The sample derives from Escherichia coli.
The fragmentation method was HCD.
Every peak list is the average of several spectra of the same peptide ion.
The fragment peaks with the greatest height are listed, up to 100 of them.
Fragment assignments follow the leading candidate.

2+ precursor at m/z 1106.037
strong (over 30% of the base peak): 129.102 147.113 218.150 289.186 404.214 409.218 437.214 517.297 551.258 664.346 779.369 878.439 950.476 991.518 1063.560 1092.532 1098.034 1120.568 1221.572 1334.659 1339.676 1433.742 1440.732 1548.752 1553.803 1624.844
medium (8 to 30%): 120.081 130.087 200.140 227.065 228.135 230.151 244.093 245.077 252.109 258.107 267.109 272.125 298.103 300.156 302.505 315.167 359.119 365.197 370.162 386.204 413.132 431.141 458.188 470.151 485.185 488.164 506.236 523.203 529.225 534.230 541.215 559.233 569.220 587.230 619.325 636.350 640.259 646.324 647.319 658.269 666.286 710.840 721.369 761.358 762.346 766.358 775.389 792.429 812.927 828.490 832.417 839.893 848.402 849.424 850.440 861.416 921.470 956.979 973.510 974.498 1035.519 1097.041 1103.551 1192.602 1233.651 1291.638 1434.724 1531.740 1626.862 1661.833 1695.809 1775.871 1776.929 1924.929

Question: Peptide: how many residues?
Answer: Number of residues: 20.

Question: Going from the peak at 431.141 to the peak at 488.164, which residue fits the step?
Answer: The two peaks differ by 57.023; this matches glycine (G), residue mass 57.021.

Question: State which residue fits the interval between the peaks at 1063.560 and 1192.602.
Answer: The step is 129.042; glutamate (E) has residue mass 129.043 and matches it.

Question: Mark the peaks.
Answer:
147.113: y1
721.369: y6
849.424: y7
950.476: y8
1063.560: y9
1192.602: y10
1339.676: y11
1440.732: y12
1553.803: y13
1624.844: y14
812.927: y14^2
245.077: b2
431.141: b4
488.164: b5
587.230: b6
658.269: b7
129.102: y1-18
130.087: y1-17
832.417: y7-17
227.065: b2-18
298.103: b3-18
413.132: b4-18
470.151: b5-18
569.220: b6-18
640.259: b7-18
559.233: a6
1097.041: parent-18^2
228.135: int(GVA)
244.093: int(AN(+0.98)G)
272.125: int(N(+0.98)GV)
359.119: int(DAN(+0.98)G)
120.081: Imm-F

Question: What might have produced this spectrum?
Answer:
1. EDAN(+0.98)GVALTFELTQSEETKK, probability 0.99